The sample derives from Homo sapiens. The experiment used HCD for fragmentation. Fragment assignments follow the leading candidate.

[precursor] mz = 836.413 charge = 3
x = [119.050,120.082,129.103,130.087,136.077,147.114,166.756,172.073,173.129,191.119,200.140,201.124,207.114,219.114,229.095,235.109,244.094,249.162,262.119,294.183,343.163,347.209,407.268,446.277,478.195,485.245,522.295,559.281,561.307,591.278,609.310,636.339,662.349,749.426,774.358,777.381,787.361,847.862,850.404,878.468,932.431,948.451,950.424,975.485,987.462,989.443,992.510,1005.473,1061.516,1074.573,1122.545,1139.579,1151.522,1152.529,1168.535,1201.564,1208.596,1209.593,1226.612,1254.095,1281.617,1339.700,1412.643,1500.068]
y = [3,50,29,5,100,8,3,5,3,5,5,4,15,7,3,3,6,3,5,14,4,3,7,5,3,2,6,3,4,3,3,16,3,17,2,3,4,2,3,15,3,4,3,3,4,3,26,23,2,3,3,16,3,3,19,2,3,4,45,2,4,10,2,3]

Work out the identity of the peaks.
120.082 → immonium F
129.103 → y1-H2O
130.087 → y1-NH3
136.077 → immonium Y
147.114 → y1
172.073 → internal GN
173.129 → internal IS-CO
191.119 → a2
200.140 → internal AK
201.124 → internal IS
207.114 → internal SF-CO
219.114 → b2
229.095 → internal GNG
235.109 → internal SF
244.094 → internal NE
262.119 → internal FN
294.183 → y2
343.163 → internal LND
347.209 → b3
407.268 → y3
446.277 → b4
478.195 → internal SFNE
522.295 → y4
561.307 → b5
636.339 → y5
662.349 → b6
749.426 → y6
777.381 → b7
878.468 → y7
948.451 → b9
975.485 → y8-NH3
987.462 → b10-H2O
992.510 → y8
1005.473 → b10
1122.545 → y9-NH3
1139.579 → y9
1168.535 → b11
1208.596 → y10-H2O
1209.593 → y10-NH3
1226.612 → y10
1281.617 → b12
1339.700 → y11

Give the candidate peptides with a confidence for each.
FAKVDTDGNGYISFNELNDLFK - 99%

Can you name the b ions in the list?
b2, b3, b4, b5, b6, b7, b9, b10, b11 and b12.

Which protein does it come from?
Plastin-2 (LCP1, P13796), residues 18 to 39.

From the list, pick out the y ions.
y1, y2, y3, y4, y5, y6, y7, y8, y9, y10 and y11.